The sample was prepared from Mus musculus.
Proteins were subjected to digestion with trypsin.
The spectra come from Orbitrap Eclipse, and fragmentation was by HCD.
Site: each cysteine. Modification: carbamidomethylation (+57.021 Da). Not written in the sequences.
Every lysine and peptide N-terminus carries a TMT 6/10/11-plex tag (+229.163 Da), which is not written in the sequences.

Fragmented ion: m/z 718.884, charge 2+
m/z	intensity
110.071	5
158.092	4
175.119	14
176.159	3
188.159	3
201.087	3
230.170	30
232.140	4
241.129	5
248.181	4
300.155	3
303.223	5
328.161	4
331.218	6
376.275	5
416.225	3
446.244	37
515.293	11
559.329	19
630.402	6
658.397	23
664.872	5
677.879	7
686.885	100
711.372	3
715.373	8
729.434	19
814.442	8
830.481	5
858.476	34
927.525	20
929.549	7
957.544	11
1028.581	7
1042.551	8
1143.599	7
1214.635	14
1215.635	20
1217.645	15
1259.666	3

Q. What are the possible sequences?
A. TDLVAEVASM[Oxidation]R
Confidence: 99%

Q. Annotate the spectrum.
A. y1-17 = 158.092 | y1 = 175.119 | whole tag = 230.170 | int VAE = 300.155 | a1 = 303.223 | b1 = 331.218 | y4-64 = 416.225 | b2 = 446.244 | y5-64 = 515.293 | b3 = 559.329 | a4 = 630.402 | b4 = 658.397 | precursor-64^2+ = 686.885 | y7-64 = 715.373 | b5 = 729.434 | y8-64 = 814.442 | a6 = 830.481 | b6 = 858.476 | y9-64 = 927.525 | a7 = 929.549 | b7 = 957.544 | b8 = 1028.581 | y10-64 = 1042.551

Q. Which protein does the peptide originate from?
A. Ankyrin-2 (Ank2, Q8C8R3), residues 2455 to 2465.

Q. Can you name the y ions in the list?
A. y1.